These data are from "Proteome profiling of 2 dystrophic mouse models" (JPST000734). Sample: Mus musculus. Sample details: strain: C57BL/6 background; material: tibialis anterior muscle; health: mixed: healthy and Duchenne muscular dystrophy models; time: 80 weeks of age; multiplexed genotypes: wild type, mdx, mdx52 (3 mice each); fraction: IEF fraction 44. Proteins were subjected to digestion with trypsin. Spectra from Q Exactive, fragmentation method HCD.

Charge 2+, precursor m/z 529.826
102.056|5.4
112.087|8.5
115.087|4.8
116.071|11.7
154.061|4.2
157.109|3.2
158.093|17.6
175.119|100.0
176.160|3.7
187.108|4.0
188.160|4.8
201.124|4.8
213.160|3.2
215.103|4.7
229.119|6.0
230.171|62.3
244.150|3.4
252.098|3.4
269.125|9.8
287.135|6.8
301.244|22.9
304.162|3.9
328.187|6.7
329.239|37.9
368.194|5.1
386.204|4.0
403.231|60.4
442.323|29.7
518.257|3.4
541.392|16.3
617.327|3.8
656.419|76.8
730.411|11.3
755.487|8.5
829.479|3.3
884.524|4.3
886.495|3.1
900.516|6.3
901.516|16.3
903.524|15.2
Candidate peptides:
  [TMT6plex]-VLVDVER (99%)
Formula: C44[13C]4H84N11[15N]O14
Calculated monoisotopic mass: 1057.6334 Da
Share of listed intensity explained: 84%
Species: Mus musculus
Measured neutral mass: 1057.637 Da
Residues the ladder does not order: none
Fragment annotation: 175.12 is y1, 656.42 is b4, 230.17 is intact tag, 403.23 is y3, 329.24 is b1, 442.32 is b2, 301.24 is a1, 158.09 is y1-NH3, 541.39 is b3, 730.41 is y6, 112.09 is R-NH3 immonium, 755.49 is b5, 287.14 is y2-NH3, 328.19 is int(LVD), 229.12 is int(VE), 102.06 is E immonium, 201.12 is int(VE-CO), 215.10 is int(VD), 884.52 is b6, 187.11 is int(VD-CO), 386.20 is y3-NH3, 304.16 is y2, 617.33 is y5, 518.26 is y4, 157.11 is y1-H2O, 213.16 is int(LV)